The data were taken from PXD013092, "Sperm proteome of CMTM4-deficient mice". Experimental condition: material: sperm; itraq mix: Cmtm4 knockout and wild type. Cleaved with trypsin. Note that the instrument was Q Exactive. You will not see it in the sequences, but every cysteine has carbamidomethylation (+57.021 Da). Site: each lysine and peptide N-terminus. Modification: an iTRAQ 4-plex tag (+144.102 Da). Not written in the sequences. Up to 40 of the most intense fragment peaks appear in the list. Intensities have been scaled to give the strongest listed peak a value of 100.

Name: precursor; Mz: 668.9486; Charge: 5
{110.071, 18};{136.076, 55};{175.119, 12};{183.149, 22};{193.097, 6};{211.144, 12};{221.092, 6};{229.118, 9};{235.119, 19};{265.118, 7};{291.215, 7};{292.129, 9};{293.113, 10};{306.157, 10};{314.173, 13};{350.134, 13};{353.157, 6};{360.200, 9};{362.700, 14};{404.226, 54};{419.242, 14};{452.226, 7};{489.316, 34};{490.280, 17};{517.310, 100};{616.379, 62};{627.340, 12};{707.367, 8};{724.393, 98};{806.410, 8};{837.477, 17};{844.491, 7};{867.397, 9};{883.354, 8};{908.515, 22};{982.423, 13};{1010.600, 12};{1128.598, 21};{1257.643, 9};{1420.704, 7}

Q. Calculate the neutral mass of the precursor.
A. 3339.707 Da. Working: subtract the proton mass 1.00728 from the m/z, then multiply by 5.

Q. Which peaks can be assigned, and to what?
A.
b4 517.310
y6 724.393
b5 616.379
immonium Y 136.076
b3 404.226
a4 489.316
PI-CO internal 183.149
y8 908.515
y10 1128.598
PH internal 235.119
immonium H 110.071
y4 490.280
y7 837.477
y3 419.242
y6 2+ 362.700
y5 2+ 314.173
YEG internal 350.134
y1 175.119
PI internal 211.144
y5 627.340
YE internal 293.113
y2 306.157
y11 1257.643
LD internal 229.118
GYA internal 292.129
y6-NH3 707.367
b15 2+ 806.410
b7 844.491
YE-CO internal 265.118
y12 1420.704
VTHN internal 452.226
THN internal 353.157
GY-CO internal 193.097
GY internal 221.092

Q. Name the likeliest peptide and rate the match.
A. TTGIVLDSGDGVTHNVPIYEGYALPHAIMR
Assignment confidence: 0.99

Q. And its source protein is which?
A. Actin, alpha skeletal muscle (Acta1, P68134), residues 150 to 179; number of other genes with the same peptide: 4.

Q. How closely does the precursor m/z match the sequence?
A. Compared with the calculated m/z (668.9481), the error amounts to +0.7 ppm.